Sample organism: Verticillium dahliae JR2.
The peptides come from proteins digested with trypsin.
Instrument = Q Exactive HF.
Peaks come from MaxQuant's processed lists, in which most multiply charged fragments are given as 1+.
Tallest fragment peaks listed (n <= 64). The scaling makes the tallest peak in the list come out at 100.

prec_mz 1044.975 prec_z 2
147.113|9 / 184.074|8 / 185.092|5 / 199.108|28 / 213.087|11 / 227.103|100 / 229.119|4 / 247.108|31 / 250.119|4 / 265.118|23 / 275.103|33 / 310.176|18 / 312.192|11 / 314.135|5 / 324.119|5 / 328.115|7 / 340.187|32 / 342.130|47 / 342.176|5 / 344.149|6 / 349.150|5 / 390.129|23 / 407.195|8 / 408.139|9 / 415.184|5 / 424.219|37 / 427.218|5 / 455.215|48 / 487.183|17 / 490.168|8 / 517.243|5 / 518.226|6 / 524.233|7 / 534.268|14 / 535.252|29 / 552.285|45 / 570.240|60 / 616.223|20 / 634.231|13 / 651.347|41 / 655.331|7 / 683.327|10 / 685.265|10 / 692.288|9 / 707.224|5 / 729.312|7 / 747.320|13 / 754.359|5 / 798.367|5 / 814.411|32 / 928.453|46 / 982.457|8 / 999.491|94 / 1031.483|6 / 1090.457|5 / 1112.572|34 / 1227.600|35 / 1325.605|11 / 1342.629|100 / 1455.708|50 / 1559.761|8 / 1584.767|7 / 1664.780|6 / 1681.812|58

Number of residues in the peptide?
Number of residues: 17.

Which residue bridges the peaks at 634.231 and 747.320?
For a gap of 113.089, the match is leucine or isoleucine (L/I), with residue mass 113.084.

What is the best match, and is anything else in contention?
1. EYDPEIN[+0.9840]DIANYVQNYK (prob. 0.99)

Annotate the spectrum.
- 147.113: y1
- 310.176: y2
- 424.219: y3
- 651.347: y5
- 814.411: y6
- 928.453: y7
- 999.491: y8
- 1112.572: y9
- 1227.600: y10
- 1342.629: y11
- 1455.708: y12
- 1584.767: y13
- 1681.812: y14
- 408.139: b3
- 634.231: b5
- 747.320: b6
- 1090.457: b9
- 407.195: y3-NH3
- 534.268: y4-H2O
- 535.252: y4-NH3
- 982.457: y8-NH3
- 1325.605: y11-NH3
- 1664.780: y14-NH3
- 275.103: b2-H2O
- 390.129: b3-H2O
- 487.183: b4-H2O
- 616.223: b5-H2O
- 729.312: b6-H2O
- 265.118: a2
- 185.092: int. DP-CO
- 199.108: int. PE-CO
- 213.087: int. DP
- 227.103: int. PE
- 229.119: int. IN[+0.9840]
- 324.119: int. DPE-H2O
- 340.187: int. PEI
- 342.130: int. DPE
- 342.176: int. VQN
- 349.150: int. ANY
- 415.184: int. N[+0.9840]DIA
- 455.215: int. DPEI
- 570.240: int. PEIN[+0.9840]D
- 683.327: int. PEIN[+0.9840]DI

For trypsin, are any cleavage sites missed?
None present.